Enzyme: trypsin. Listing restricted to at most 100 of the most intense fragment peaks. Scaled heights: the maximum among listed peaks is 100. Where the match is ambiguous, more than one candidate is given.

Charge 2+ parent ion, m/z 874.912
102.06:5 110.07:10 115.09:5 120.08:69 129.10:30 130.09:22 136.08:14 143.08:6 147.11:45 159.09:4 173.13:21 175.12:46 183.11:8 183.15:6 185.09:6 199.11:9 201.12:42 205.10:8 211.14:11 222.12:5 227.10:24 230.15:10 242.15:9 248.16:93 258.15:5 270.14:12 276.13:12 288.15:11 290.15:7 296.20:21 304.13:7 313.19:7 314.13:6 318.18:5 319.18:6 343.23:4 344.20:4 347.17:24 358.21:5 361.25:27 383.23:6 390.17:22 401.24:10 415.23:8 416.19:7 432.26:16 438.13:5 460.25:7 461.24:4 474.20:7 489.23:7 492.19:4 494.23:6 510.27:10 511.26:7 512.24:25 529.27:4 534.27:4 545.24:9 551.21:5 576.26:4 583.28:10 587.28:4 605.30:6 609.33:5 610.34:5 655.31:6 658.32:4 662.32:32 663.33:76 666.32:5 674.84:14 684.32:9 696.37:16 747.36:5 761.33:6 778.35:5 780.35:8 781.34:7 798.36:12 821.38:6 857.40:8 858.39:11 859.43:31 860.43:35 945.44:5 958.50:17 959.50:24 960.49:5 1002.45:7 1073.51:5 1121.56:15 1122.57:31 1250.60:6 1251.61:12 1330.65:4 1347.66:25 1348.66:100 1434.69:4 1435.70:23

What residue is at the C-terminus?
Lysine, K.

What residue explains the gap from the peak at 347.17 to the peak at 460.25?
Measured gap 113.08 versus residue mass 113.08: a match to leucine or isoleucine (L/I).

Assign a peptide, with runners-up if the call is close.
{"AAFGLSEAGFNTAC(+47.98)LTK": 0.90}

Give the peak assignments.
147.11 y1+, 248.16 y2+, 361.25 y3+, 512.24 y4+, 583.28 y5+, 684.32 y6+, 798.36 y7+, 945.44 y8+, 1002.45 y9+, 1073.51 y10+, 143.08 b2+, 290.15 b3+, 347.17 b4+, 460.25 b5+, 747.36 b8+, 129.10 y1-H2O+, 130.09 y1-NH3+, 230.15 y2-H2O+, 343.23 y3-H2O+, 494.23 y4-H2O+, 666.32 y6-H2O+, 780.35 y7-H2O+, 781.34 y7-NH3+, 529.27 b6-H2O+, 658.32 b7-H2O+, 115.09 a2+, 319.18 a4+, 432.26 a5+, 258.15 int. GLS, 276.13 int. AFG, 318.18 int. FGL, 438.13 int. NTAC(+47.98), 102.06 immonium E, 120.08 immonium F

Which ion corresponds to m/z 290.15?
mz=290.15; ion=b3+; description=the first 3 residues (AAF), charge 1+

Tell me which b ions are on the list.
b2, b3, b4, b5 and b8.

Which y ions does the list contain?
y1, y2, y3, y4, y5, y6, y7, y8, y9 and y10.

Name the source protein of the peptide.
Succinate dehydrogenase [ubiquinone] flavoprotein subunit, mitochondrial (Sdha, Q8K2B3), residues 76 to 92.